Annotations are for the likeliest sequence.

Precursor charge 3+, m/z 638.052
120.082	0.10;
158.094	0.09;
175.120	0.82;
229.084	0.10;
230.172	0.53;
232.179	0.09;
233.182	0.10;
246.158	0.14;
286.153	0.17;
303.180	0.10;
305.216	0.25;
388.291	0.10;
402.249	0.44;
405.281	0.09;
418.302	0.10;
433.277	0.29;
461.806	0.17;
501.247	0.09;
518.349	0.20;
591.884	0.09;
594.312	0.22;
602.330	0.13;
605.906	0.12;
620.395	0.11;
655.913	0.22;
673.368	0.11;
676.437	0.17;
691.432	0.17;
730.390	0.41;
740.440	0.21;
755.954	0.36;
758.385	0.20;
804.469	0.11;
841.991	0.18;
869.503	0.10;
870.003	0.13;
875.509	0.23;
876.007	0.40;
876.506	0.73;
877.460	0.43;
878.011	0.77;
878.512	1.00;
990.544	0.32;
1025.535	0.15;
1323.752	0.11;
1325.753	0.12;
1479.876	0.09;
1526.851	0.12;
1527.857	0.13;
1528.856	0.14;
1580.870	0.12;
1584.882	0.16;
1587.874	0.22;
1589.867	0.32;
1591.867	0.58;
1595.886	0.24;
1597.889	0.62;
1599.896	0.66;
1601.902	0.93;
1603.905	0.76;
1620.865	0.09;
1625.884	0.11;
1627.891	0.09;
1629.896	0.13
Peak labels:
| m/z | ion |
|---|---|
| 175.120 | y1 +R |
| 303.180 | y2 +Q |
| 402.249 | y3 +V |
| 602.330 | y5 +AE |
| 673.368 | y6 +A |
| 730.390 | y7 +G |
| 877.460 | y8 +F |
| 990.544 | y9 +L |
| 1479.876 | y11 +GK(tmtpro) |
| 740.440 | y11²⁺ |
| 433.277 | b1 +(tmtpro)-Q |
| 461.806 | b3²⁺ +GK(tmtpro) |
| 518.349 | b4²⁺ +L |
| 591.884 | b5²⁺ +F |
| 620.395 | b6²⁺ +G |
| 655.913 | b7²⁺ +A |
| 691.432 | b8²⁺ +A |
| 755.954 | b9²⁺ +E |
| 158.094 | y1-NH3 |
| 286.153 | y2-NH3 |
| 405.281 | a1 |
| 120.082 | imm(F) |
| 305.216 | tag ion |
Ranked matches:
1) (tmtpro)-QGK(tmtpro)LFGAAEVQR, very high, 99%
PTMs: a TMTpro tag on the N-terminus and a TMTpro tag on K3 | Bonds covered: 10 of 11 | Protein match: Spectrin alpha chain, non-erythrocytic 1 (Sptan1, P16546) | Residues: 248-259 | Organism: Mus musculus | Precursor neutral mass: 1911.134 Da

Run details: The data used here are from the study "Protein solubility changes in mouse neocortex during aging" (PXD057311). Source organism: Mus musculus. The sample: run type: fraction series; material: neocortex; fraction: basic pH fraction 20. Proteins were digested with trypsin. Spectra from Orbitrap Exploris 480, fragmentation method HCD.